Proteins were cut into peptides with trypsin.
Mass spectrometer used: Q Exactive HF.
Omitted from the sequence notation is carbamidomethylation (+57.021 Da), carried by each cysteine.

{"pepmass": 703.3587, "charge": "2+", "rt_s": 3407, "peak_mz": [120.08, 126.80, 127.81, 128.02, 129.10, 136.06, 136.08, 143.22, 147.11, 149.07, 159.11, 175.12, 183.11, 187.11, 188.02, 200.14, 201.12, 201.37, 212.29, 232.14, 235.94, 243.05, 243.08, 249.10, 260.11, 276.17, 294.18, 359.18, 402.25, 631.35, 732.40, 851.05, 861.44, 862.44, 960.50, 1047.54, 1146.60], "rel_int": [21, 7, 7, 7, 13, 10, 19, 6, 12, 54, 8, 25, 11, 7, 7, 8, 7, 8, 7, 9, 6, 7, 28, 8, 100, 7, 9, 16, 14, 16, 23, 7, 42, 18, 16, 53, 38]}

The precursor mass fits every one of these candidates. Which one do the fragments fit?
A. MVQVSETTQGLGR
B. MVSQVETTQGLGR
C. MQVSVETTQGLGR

Final answer: C, MQVSVETTQGLGR. Matched b and y ions: 8 for A, 7 for B and 11 for C.

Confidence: 99%
Identified fragments:
int VS-CO 159.11
y1 175.12
int VS 187.11
y2 232.14
b2-NH3 243.08
b2 260.11
b3 359.18
y4 402.25
y6 631.35
y7 732.40
y8 861.44
y9 960.50
y10 1047.54
y11 1146.60